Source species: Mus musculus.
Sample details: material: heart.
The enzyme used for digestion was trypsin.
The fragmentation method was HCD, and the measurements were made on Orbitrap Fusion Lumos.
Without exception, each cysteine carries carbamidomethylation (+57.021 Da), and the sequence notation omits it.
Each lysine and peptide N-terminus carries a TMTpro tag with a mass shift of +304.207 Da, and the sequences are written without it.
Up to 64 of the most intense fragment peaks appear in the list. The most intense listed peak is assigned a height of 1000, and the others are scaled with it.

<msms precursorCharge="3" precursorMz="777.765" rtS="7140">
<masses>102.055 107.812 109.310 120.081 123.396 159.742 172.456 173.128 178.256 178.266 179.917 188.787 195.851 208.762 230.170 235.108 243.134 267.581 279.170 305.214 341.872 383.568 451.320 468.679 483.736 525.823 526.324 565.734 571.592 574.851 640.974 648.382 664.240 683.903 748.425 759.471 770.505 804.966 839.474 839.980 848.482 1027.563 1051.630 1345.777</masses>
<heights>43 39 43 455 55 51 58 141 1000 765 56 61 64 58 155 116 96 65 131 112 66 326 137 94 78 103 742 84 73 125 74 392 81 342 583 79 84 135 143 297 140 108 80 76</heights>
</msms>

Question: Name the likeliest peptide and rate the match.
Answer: AAGKDPFAELSLEDFL
Estimated probability: 99%

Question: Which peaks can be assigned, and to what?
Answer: y2 (279.170), b5^2 (526.324), b6^2 (574.851), b7^2 (648.382), b8^2 (683.903), b9^2 (748.425), b10^2 (804.966), b11^2 (848.482), b11-H2O^2 (839.474), internal EL (243.134), immonium E (102.055), immonium F (120.081), whole tag (305.214)

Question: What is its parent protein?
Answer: Phosphatidylinositol binding clathrin assembly protein (Picalm, A0A1L1SUR7), residues 389 to 404.